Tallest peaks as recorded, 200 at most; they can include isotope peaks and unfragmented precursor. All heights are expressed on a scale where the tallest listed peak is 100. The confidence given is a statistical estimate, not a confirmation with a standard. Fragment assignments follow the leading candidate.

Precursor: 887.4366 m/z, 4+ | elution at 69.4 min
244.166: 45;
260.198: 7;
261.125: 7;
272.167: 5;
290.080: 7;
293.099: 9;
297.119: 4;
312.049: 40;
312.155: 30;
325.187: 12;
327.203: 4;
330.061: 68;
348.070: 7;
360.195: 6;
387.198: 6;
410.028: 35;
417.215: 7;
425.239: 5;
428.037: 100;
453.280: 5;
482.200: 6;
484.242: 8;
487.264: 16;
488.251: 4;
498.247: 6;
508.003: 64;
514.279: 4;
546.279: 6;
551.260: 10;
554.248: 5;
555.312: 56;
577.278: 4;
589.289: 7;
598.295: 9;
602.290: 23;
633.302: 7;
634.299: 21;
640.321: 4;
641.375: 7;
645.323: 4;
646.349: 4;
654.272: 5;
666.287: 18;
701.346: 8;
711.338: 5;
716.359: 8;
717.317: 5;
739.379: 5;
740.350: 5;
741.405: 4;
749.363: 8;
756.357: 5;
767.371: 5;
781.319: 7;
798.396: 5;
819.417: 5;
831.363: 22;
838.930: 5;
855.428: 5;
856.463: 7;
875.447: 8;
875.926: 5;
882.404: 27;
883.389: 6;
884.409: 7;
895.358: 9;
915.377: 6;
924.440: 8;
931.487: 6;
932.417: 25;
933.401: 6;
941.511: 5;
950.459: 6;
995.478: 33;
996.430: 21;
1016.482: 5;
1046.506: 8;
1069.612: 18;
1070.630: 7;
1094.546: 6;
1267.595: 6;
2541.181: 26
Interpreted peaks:
y(5)	551.260
y(6) +D	666.287
y(7) +D	781.319
y(8) +N	895.358
b(5)	482.200
b(7) +AT	654.272
b(8) +I	767.371
b(9) +D	882.404
b(10) +L	995.478
b(10)++	498.247
b(11) +V	1094.546
b(12)++ +T	598.295
b(17)++	856.463
b(20)+++ +PAG	646.349
y(5)-CH4SO	487.264
y(6)-CH4SO	602.290
y(7)-CH4SO	717.317
y(8)-CH4SO	831.363
b(8)-H2O	749.363
b(12)-H2O++	589.289
b(19)-H2O++	931.487
Call: GGHTEATIDLVTLAGFKPAGVLC(cam)ELTNDDGTM(ox)AR 0.90
Modifications: carbamidomethylation on C23 and oxidation on M32
Calculated monoisotopic mass: 3545.7130 Da
Precursor error: +1.2 ppm
Matched intensity: 22%
Cleavages seen: 13 of 33

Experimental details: Proteolytic enzyme: trypsin.